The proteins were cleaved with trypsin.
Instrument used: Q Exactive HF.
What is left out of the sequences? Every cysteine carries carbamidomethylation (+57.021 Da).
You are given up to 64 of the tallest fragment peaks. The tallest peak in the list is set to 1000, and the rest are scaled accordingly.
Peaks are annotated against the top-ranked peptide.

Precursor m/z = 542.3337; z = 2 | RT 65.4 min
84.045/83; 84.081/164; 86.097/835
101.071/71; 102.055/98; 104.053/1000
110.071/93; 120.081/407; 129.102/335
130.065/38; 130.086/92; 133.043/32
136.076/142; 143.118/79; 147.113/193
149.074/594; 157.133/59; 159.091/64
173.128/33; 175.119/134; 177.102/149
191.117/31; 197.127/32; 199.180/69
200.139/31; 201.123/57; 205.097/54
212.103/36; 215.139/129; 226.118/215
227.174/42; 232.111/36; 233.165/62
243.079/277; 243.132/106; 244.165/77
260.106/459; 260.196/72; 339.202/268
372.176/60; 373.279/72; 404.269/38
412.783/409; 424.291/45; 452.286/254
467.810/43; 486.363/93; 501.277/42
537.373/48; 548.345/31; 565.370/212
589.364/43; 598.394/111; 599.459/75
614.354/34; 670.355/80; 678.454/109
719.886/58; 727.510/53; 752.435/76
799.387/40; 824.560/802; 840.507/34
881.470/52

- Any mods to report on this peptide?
  No, none.

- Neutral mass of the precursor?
  Neutral mass = 2 × (m/z − 1.00728) = 1082.653 Da.

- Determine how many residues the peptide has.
  It has 9 residues.

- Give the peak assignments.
  y1 = 147.113; y2 = 260.196; y3 = 373.279; y4 = 486.363; y6 = 727.510; y7 = 824.560; y7(2+) = 412.783; b2 = 260.106; y1-H2O = 129.102; y1-NH3 = 130.086; y7-NH3(2+) = 404.269; b2-NH3 = 243.079; a2 = 232.111; II-CO internal = 199.180; QP internal = 226.118; II internal = 227.174; PQI internal = 339.202; PQII internal = 452.286; PQIIL internal = 565.370; PQIILL internal = 678.454; imm. Q-NH3 = 84.045; imm. K-NH3 = 84.081; imm. L/I = 86.097; imm. Q = 101.071; imm. M = 104.053

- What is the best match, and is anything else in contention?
  MQPQIILLK (confidence 0.99)

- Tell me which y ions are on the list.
  y1, y2, y3, y4, y6 and y7.